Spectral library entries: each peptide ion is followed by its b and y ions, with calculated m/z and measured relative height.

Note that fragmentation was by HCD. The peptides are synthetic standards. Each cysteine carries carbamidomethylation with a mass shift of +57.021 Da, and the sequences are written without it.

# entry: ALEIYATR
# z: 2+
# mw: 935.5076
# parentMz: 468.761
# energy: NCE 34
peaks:
175.12(0.453) y1
185.13(0.478) b2
255.64(0.022) y4^2+
276.17(0.094) y2
312.18(0.022) y5^2+
314.17(0.173) b3
347.20(0.248) y3
510.27(0.671) y4
623.35(0.647) y5
752.39(1.000) y6
865.48(0.026) y7

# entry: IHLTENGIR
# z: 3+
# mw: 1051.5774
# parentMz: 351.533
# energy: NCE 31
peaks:
144.61(0.028) y2^2+
175.12(0.976) y1
233.14(0.054) b4^2+
251.15(1.000) b2
288.20(0.323) y2
297.67(0.006) b5^2+
345.22(0.820) y3
364.23(0.444) b3
383.20(0.004) b7^2+
459.27(0.624) y4
465.28(0.235) b4
594.32(0.237) b5
765.39(0.016) b7

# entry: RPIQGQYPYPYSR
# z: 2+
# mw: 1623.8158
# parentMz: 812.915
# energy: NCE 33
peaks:
175.12(1.000) y1
262.15(0.087) y2
422.23(0.117) b7^2+
470.75(0.062) b8^2+
522.27(0.122) y4
552.29(0.071) b9^2+
680.38(0.065) b6
682.34(0.070) b11^2+
734.86(0.113) y12^2+
782.38(0.166) y6
843.45(0.268) b7
1103.56(0.647) b9
1130.53(0.225) y9
1258.59(0.187) y10
1363.68(0.086) b11
1450.71(0.190) b12
1468.72(0.583) y12

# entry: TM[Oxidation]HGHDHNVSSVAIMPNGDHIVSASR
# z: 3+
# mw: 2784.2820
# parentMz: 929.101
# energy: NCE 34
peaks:
175.12(0.257) y1
471.24(0.446) y9^2+
473.68(0.194) b8^2+
523.22(0.304) b9^2+
576.79(0.181) y11^2+
610.25(0.244) b11^2+
695.30(0.298) b13^2+
769.43(0.337) y7
1152.58(1.000) y11
1283.62(0.291) y12

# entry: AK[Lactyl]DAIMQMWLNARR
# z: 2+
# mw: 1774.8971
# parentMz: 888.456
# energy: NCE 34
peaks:
175.12(0.311) y1
272.16(0.075) b2
387.19(0.653) b3
458.22(1.000) b4
571.31(0.368) b5
702.35(0.059) b6
830.41(0.055) b7

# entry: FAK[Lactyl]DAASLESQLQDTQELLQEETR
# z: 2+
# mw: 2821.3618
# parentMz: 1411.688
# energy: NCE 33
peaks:
175.12(0.304) y1
276.17(0.502) y2
405.21(0.440) y3
419.23(0.501) b3
534.25(0.979) y4
534.26(0.979) b4
605.29(0.306) b5
662.31(1.000) y5
676.33(0.246) b6
745.36(0.125) y12^2+
763.36(0.142) b7
775.39(0.708) y6
876.45(0.125) b8
888.48(0.568) y7
1005.49(0.123) b9
1017.52(0.430) y8
1145.58(0.277) y9
1202.58(0.094) y21^2+
1246.63(0.751) y10
1361.65(0.656) y11
1489.71(0.673) y12
1602.80(0.409) y13
1730.86(0.205) y14
1817.89(0.378) y15
1946.93(0.227) y16

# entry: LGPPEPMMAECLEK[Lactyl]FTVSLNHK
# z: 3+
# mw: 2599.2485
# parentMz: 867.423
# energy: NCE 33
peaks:
147.11(0.193) y1
171.11(0.148) b2
268.17(0.125) b3
284.17(0.124) y2
398.21(0.241) y3
494.26(0.148) b5
511.30(0.087) y4
573.32(0.068) y9^2+
598.33(0.505) y5
697.40(0.373) y6
798.45(1.000) y7
853.39(0.060) b8
945.52(0.583) y8
1145.63(0.420) y9
1213.51(0.155) b11
1274.67(0.271) y10
1387.76(0.079) y11

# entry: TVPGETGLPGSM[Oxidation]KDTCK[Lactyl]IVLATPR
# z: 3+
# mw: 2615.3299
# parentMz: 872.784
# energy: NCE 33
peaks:
175.12(0.034) y1
201.12(0.079) b2
298.18(0.324) b3
355.20(0.335) b4
585.29(1.000) b6
642.31(0.028) b7
744.36(0.018) b15^2+
810.93(0.065) y13^2+
882.95(0.102) y15^2+
980.97(0.216) b18^2+

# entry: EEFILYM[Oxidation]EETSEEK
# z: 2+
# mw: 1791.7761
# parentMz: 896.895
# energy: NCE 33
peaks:
147.11(0.210) y1
259.09(1.000) b2
276.16(0.119) y2
405.20(0.058) y3
406.16(0.555) b3
492.23(0.217) y4
519.24(0.125) b4
581.23(0.031) y9^2+
593.28(0.252) y5
722.32(0.163) y6
851.36(0.218) y7
998.40(0.214) y8
1161.46(0.418) y9
1274.55(0.323) y10
1387.63(0.109) y11